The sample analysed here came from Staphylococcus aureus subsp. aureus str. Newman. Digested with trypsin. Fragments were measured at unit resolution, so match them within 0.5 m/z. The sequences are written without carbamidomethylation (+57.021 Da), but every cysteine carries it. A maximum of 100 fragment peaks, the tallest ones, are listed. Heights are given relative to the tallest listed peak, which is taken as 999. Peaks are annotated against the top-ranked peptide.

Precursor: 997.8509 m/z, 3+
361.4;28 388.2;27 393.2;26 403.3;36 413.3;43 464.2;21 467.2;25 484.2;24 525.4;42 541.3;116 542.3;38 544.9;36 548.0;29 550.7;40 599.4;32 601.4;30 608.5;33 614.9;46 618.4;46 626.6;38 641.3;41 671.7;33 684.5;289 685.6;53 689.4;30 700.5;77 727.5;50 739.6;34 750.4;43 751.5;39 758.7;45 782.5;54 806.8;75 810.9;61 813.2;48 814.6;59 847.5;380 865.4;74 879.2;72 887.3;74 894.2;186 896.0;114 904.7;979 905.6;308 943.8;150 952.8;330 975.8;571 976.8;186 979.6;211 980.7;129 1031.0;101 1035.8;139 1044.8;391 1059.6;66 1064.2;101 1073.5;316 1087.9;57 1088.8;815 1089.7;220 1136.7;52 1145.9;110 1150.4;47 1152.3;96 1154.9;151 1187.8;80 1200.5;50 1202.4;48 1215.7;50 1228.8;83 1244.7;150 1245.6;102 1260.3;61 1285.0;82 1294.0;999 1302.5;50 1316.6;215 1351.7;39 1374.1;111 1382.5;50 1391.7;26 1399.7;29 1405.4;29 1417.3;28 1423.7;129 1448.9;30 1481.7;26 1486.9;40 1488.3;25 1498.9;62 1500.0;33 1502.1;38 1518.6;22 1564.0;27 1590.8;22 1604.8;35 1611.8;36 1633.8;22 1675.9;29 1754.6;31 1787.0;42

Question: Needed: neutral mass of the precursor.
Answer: A neutral mass of 2990.531 Da follows from (m/z − 1.00728) × 3.

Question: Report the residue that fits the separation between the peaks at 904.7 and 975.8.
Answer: Measured gap 71.1 versus residue mass 71.0: a match to alanine (A).

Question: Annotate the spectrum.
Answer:
* 1294.0 = y25^2+
* 904.7 = y8
* 1088.8 = y10
* 975.8 = y9
* 1044.8 = b20^2+
* 847.5 = y7
* 952.8 = b18^2+
* 1073.5 = b21^2+
* 905.6 = y8 isotope
* 684.5 = y6
* 1089.7 = y10 isotope
* 1316.6 = b25^2+
* 894.2 = b17-18^2+ or y17-18^2+
* 976.8 = y9 isotope
* 1154.9 = b22^2+
* 1244.7 = y12
* 943.8 = b18-18^2+
* 1035.8 = b20-18^2+
* 1423.7 = b27^2+
* 1374.1 = b26^2+
* 1145.9 = b22-18^2+
* 1245.6 = y12 isotope
* 1064.2 = b21-18^2+
* 1152.3 = y22^2+
* 1285.0 = y25-18^2+
* 1187.8 = y11 or b11
* 1059.6 = b10
* 1087.9 = y21^2+
* 685.6 = y6 isotope
* 689.4 = b6
* 361.4 = y3
* 1633.8 = b15

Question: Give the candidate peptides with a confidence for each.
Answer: EYIPSVEAGLKDAMENGVLAGYPLIDVK
Conf.: 0.99